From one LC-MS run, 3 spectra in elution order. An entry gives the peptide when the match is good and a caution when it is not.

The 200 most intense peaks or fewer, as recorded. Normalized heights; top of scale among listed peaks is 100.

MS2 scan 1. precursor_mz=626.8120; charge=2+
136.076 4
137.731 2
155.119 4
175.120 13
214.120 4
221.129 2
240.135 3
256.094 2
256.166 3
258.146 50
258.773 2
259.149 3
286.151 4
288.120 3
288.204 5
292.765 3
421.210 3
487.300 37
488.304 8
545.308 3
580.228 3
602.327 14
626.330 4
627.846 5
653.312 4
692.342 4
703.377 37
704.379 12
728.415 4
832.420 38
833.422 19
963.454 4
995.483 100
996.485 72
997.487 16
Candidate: EKYEITE[+57.0215]QR
Confidence in the match: more likely than not
Peaks accounted for: 175.120 -> y1; 703.377 -> y5; 832.420 -> y6; 995.483 -> y7; 258.146 -> b2; 421.210 -> b3; 286.151 -> y2-NH3; 240.135 -> b2-H2O; 288.120 -> internal TE[+57.0215]; 136.076 -> Y immonium; 259.149 -> b2 13C; 704.379 -> y5 13C; 833.422 -> y6 13C; 996.485 -> y7 13C; 997.487 -> y7 13C2

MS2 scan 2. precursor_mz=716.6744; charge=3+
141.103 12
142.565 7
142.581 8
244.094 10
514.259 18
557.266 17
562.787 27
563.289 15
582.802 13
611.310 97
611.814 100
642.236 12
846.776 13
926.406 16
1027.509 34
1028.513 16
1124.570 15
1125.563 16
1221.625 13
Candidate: EENEVSAPAPPPEEPNK[+57.0215]EK
Confidence in the match: less likely
Runners-up: EENEVSAPAPPPEE[+57.0215]PNKEK (less likely); EENEVSAPAPPPE[+57.0215]EPNKEK (less likely); EENEVSAPAPPPEEPNKE[+57.0215]K (less likely)
Peaks accounted for (best match): 1027.509 -> y8; 514.259 -> y8²⁺; 1124.570 -> y9; 562.787 -> y9²⁺; 1221.625 -> y10; 611.310 -> y10²⁺; 244.094 -> internal EN; 563.289 -> y9²⁺ 13C; 611.814 -> y10²⁺ 13C; 1028.513 -> y8 13C

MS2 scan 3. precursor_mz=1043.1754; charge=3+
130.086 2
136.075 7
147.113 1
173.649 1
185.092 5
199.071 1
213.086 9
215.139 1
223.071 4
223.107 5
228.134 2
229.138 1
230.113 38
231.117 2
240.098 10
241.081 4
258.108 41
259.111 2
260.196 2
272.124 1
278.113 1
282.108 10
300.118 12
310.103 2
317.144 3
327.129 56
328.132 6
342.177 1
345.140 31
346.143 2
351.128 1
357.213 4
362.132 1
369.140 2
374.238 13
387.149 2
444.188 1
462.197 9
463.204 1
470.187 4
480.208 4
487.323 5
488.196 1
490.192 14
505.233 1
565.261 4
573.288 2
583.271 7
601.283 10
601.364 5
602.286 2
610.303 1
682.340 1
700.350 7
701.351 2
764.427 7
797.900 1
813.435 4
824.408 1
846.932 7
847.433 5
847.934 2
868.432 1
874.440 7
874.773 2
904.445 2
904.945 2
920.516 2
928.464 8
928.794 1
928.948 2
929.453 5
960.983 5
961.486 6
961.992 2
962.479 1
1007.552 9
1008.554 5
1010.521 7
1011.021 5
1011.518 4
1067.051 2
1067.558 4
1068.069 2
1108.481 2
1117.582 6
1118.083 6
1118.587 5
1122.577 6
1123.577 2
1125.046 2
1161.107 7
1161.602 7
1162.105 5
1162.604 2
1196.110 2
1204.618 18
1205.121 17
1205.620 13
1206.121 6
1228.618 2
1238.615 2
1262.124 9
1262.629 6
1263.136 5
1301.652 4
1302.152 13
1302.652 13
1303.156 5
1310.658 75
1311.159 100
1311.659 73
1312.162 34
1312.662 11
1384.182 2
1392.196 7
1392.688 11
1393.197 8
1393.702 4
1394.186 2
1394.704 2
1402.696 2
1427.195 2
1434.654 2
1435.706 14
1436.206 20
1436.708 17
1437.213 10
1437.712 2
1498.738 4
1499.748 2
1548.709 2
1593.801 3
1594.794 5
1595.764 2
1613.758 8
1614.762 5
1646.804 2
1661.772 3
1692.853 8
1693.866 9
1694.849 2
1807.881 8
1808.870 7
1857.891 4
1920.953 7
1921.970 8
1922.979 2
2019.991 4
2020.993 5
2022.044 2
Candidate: [+57.0215]-AESYPDSSTLVIDVAERDDSGVYNINLK
Confidence in the match: more likely than not
Runners-up: AE[+57.0215]SYPDSSTLVIDVAERDDSGVYNINLK (less likely)
Peaks accounted for (best match): 147.113 -> y1; 260.196 -> y2; 374.238 -> y3; 487.323 -> y4; 601.364 -> y5; 764.427 -> y6; 920.516 -> y8; 1007.552 -> y9; 1122.577 -> y10; 1593.801 -> y14; 1692.853 -> y15; 846.932 -> y15²⁺; 1807.881 -> y16; 904.445 -> y16²⁺; 1920.953 -> y17; 960.983 -> y17²⁺; 1010.521 -> y18²⁺; 1067.051 -> y19²⁺; 1117.582 -> y20²⁺; 1161.107 -> y21²⁺; 1204.618 -> y22²⁺; 1262.124 -> y23²⁺; 1310.658 -> y24²⁺; 1392.196 -> y25²⁺; 928.464 -> y25³⁺; 1435.706 -> y26²⁺; 258.108 -> b2; 345.140 -> b3; 1108.481 -> b10; 1434.654 -> b26²⁺; 130.086 -> y1-NH3; 357.213 -> y3-NH3; 610.303 -> y11-H2O²⁺; 1196.110 -> y22-NH3²⁺; 1301.652 -> y24-H2O²⁺; 1302.152 -> y24-NH3²⁺; 1427.195 -> y26-NH3²⁺; 240.098 -> b2-H2O; 327.129 -> b3-H2O; 490.192 -> b4-H2O; 230.113 -> a2; 317.144 -> a3; 185.092 -> internal PD-CO; 213.086 -> internal PD; 215.139 -> internal TL; 228.134 -> internal NI; 278.113 -> internal YN; 282.108 -> internal PDS-H2O; 300.118 -> internal PDS; 342.177 -> internal NIN; 387.149 -> internal PDSS; 488.196 -> internal PDSST; 601.283 -> internal PDSSTL; 136.075 -> Y immonium; 231.117 -> a2 13C; 259.111 -> b2 13C; 328.132 -> b3-H2O 13C; 346.143 -> b3 13C; 602.286 -> internal PDSSTL 13C; 847.433 -> y15²⁺ 13C; 847.934 -> y15²⁺ 13C2; 904.945 -> y16²⁺ 13C; 928.794 -> y25³⁺ 13C; 961.486 -> y17²⁺ 13C; 961.992 -> y17²⁺ 13C2; 1008.554 -> y9 13C; 1011.021 -> y18²⁺ 13C; 1011.518 -> y18²⁺ 13C2; 1067.558 -> y19²⁺ 13C; 1118.083 -> y20²⁺ 13C; 1118.587 -> y20²⁺ 13C2; 1123.577 -> y10 13C; 1161.602 -> y21²⁺ 13C; 1162.105 -> y21²⁺ 13C2; 1162.604 -> y21²⁺ 13C3; 1205.121 -> y22²⁺ 13C; 1205.620 -> y22²⁺ 13C2; 1206.121 -> y22²⁺ 13C3; 1262.629 -> y23²⁺ 13C; 1263.136 -> y23²⁺ 13C2; 1302.652 -> y24-NH3²⁺ 13C; 1303.156 -> y24-NH3²⁺ 13C2; 1311.159 -> y24²⁺ 13C; 1311.659 -> y24²⁺ 13C2; 1312.162 -> y24²⁺ 13C3; 1392.688 -> y25²⁺ 13C; 1393.197 -> y25²⁺ 13C2; 1393.702 -> y25²⁺ 13C3; 1436.206 -> y26²⁺ 13C; 1436.708 -> y26²⁺ 13C2; 1437.213 -> y26²⁺ 13C3; 1594.794 -> y14 13C; 1693.866 -> y15 13C; 1808.870 -> y16 13C; 1921.970 -> y17 13C; 1922.979 -> y17 13C2

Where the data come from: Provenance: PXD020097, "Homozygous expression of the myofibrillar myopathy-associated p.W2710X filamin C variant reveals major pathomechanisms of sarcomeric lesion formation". Taxonomy: Mus musculus. The sample: material: soleus muscle fiber sarcoplasm, laser-microdissected; extract: tryptic digest. Digestion of the proteins employed trypsin. Spectra from Q Exactive.